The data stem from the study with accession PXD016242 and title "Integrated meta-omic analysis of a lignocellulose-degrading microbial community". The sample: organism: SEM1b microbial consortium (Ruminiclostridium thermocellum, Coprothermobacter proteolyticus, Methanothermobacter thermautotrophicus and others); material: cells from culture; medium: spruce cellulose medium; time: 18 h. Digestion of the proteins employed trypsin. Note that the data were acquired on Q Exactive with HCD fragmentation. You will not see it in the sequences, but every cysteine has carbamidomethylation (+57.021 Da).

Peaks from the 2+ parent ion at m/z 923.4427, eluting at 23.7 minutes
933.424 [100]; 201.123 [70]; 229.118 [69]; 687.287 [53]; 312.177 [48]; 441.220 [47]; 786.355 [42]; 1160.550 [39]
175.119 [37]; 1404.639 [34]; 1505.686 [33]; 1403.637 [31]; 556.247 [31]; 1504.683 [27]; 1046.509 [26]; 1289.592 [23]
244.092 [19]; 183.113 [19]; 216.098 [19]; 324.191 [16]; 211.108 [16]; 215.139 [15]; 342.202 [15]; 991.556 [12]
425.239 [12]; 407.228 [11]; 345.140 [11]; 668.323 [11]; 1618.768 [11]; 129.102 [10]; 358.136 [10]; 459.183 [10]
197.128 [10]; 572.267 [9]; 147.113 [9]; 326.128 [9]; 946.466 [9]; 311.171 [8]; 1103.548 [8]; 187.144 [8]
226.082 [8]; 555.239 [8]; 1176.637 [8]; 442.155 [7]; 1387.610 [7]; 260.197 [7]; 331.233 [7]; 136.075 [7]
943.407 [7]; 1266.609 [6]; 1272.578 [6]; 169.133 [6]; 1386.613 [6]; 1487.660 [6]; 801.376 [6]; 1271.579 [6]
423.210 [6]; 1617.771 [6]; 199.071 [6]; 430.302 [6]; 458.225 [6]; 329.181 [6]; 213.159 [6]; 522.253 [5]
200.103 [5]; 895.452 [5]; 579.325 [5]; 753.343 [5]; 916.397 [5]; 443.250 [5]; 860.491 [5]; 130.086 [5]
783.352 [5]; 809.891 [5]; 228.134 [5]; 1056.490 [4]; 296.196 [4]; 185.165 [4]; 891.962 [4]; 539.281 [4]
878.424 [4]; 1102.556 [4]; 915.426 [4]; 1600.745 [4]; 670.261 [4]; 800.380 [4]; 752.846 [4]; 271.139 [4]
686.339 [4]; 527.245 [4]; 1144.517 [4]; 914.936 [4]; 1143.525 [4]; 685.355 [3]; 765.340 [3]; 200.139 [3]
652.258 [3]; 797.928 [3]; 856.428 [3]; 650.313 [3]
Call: EVLTNENIFVMDEHR (prob. 99%)
PTMs: none
Calculated mass: 1844.8727 Da
Error: -1.0 ppm
Matched intensity: 80%
Bond coverage: 13 of 14
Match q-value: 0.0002
Organism: Acetivibrio thermocellus
Residues the ladder does not order: E1-V2
Ions assigned:
175.119 y1
312.177 y2
441.220 y3
556.247 y4
687.287 y5
786.355 y6
933.424 y7
1046.509 y8
1160.550 y9
1289.592 y10
1403.637 y11
1504.683 y12
752.846 y12++
1617.771 y13
229.118 b2
342.202 b3
443.250 b4
686.339 b6
800.380 b7
423.210 y3-H2O
670.261 y5-NH3
916.397 y7-NH3
1143.525 y9-NH3
572.267 y9-NH3++
1271.579 y10-H2O
1386.613 y11-NH3
1487.660 y12-NH3
1600.745 y13-NH3
211.108 b2-H2O
324.191 b3-H2O
425.239 b4-H2O
539.281 b5-H2O
668.323 b6-H2O
783.352 b7-NH3
895.452 b8-H2O
201.123 a2
914.936 precursor-NH3++
185.165 internal VL-CO
187.144 internal LT-CO
197.128 internal LT-H2O
200.139 internal NI-CO
213.159 internal VL
215.139 internal LT
216.098 internal TN
226.082 internal NE-H2O
228.134 internal NI
244.092 internal NE
311.171 internal LTN-H2O
329.181 internal LTN
345.140 internal TNE
358.136 internal NEN
458.225 internal LTNE
459.183 internal TNEN
753.343 y12++ isotope
1272.578 y10-H2O isotope
1387.610 y11-NH3 isotope
1404.639 y11 isotope
1505.686 y12 isotope
1618.768 y13 isotope